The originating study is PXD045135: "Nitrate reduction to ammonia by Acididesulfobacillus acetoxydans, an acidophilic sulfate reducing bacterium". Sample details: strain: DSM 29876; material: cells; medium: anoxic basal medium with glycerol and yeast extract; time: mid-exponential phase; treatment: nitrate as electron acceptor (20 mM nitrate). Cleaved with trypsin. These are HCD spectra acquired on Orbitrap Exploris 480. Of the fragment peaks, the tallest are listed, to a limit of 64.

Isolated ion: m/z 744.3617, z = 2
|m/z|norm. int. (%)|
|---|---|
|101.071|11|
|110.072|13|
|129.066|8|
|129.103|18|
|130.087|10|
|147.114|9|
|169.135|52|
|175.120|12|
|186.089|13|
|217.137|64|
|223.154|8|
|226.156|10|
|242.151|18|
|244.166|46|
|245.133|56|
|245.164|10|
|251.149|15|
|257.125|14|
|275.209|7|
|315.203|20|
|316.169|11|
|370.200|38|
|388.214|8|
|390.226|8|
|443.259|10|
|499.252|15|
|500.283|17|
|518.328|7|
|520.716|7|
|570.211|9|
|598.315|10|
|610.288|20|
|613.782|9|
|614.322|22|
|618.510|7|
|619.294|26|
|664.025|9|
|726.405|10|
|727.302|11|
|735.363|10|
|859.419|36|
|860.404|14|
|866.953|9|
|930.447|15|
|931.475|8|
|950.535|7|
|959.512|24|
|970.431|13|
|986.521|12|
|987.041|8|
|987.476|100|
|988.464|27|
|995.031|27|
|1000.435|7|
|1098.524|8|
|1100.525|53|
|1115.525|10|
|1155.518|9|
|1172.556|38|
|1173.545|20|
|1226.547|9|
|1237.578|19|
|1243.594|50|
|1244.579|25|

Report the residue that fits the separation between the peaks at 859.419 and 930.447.
The residue matching the gap of 71.028 is alanine (A), residue mass 71.037.

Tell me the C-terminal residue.
K = lysine.

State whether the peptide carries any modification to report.
Modifications to report: none.

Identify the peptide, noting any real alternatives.
LMAGQGANMNGQAPK, probability 99%

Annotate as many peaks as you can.
147.114 y1+, 244.166 y2+, 315.203 y3+, 443.259 y4+, 500.283 y5+, 614.322 y6+, 859.419 y8+, 930.447 y9+, 987.476 y10+, 1115.525 y11+, 1172.556 y12+, 1243.594 y13+, 245.133 b2+, 316.169 b3+, 129.103 y1-H2O+, 130.087 y1-NH3+, 226.156 y2-H2O+, 613.782 y13-NH3++, 970.431 b10-H2O+, 1155.518 b12-H2O+, 1226.547 b13-H2O+, 217.137 a2+, 735.363 parent-H2O++, 129.066 int. AG, 186.089 int. GQ, 257.125 int. AGQ, 101.071 Imm-Q

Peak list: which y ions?
y1, y2, y3, y4, y5, y6, y8, y9, y10, y11, y12 and y13.

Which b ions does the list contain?
b2 and b3.